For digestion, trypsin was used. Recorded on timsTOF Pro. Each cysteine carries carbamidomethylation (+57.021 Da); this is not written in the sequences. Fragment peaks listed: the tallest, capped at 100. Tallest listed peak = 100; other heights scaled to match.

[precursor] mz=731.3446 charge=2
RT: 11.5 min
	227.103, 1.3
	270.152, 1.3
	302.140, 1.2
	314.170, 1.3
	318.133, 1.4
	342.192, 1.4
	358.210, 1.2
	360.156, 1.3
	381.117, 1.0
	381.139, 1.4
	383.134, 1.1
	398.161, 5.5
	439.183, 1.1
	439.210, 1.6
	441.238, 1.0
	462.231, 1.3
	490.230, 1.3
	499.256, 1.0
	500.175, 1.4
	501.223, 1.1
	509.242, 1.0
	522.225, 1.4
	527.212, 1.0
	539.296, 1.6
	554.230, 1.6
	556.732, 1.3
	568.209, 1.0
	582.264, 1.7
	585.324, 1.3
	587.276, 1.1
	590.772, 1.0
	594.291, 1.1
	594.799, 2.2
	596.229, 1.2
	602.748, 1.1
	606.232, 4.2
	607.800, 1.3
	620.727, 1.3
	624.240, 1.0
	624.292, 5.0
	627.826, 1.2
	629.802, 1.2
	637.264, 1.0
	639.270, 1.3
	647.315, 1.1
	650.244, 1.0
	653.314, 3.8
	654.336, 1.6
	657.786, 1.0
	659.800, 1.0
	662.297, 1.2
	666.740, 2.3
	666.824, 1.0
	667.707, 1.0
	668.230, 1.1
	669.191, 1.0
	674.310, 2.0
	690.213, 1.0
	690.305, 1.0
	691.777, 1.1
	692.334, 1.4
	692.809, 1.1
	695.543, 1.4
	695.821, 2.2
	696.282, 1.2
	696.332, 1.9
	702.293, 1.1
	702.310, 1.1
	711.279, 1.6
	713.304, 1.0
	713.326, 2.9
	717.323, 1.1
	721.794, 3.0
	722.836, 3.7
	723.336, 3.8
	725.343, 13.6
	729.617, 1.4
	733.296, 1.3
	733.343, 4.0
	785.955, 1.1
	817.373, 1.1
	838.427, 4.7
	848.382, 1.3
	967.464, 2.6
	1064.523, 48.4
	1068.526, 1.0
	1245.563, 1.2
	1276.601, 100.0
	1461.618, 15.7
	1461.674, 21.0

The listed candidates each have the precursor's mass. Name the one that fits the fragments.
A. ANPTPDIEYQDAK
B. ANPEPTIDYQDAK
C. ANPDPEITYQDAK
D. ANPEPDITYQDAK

C, sequence ANPDPEITYQDAK.

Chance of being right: 99%
Labelled peaks: int(PE) (227.103) | b4-NH3 (381.139) | b4 (398.161) | y5 (624.292) | y11-H2O^2+ (629.802) | int(PDPEIT) (653.314) | y12^2+ (695.821) | parent-NH3^2+ (722.836) | parent-NH3^2+ M+1 (723.336) | y6 (725.343) | y7 (838.427) | y8 (967.464) | y9 (1064.523) | y11 (1276.601) | parent (1461.674)